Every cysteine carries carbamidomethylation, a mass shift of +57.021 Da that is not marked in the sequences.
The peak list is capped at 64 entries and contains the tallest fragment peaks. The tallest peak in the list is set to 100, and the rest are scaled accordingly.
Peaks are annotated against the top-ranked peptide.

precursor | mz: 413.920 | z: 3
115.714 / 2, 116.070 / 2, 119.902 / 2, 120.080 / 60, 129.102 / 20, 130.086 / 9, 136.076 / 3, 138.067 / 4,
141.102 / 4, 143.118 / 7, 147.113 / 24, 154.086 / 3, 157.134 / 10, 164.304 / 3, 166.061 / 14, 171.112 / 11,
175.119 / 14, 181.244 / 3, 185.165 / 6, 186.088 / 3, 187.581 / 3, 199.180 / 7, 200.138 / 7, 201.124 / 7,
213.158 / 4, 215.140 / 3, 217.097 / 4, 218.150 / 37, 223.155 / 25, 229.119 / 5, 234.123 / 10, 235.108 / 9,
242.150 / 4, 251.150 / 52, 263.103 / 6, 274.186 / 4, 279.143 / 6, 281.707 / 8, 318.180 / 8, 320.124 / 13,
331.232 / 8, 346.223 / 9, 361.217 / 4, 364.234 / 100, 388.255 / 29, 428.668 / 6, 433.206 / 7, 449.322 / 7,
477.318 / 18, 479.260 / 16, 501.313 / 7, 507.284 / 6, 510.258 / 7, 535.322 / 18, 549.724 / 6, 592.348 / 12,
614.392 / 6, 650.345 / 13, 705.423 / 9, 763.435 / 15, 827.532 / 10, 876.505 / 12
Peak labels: 364.234 = b3 | 120.080 = Imm-F | 251.150 = IH internal | 218.150 = y2 | 388.255 = y4 | 223.155 = IH-CO internal | 147.113 = y1 | 129.102 = y1-H2O | 535.322 = y5 | 477.318 = b4 | 479.260 = HIID internal | 763.435 = y7 | 320.124 = DFG internal | 650.345 = y6 | 876.505 = y8 | 171.112 = GL internal | 235.108 = DF-CO internal | 130.086 = y1-NH3 | 705.423 = b6 | 346.223 = b3-H2O | 331.232 = y3 | 318.180 = FGL internal | 200.138 = y2-H2O | 449.322 = a4 | 201.124 = y2-NH3 | 433.206 = IDFG internal | 199.180 = a2 | 143.118 = GL-CO internal | 263.103 = DF internal | 507.284 = y9++ | 229.119 = ID internal | 242.150 = GLA internal
Peptide: IIHIIDFGLAK
Confidence: 0.99
Runners-up: nothing close
Mods: none
Elemental formula: C60H98N14O14
Monoisotopic mass: 1238.7387 Da
Explained intensity: 77%
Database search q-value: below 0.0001
Neutral mass: 1238.738 Da
Residues the ladder does not order: none

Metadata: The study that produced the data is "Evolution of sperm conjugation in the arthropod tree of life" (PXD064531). Sample details: organism: Cuerna striata; material: spermatostyles (pooled from several males); extract: SDS-PAGE gel slice, in-gel tryptic digest; fraction: gel slice 2. The proteins underwent trypsin digestion. Data acquired on Orbitrap Fusion Lumos.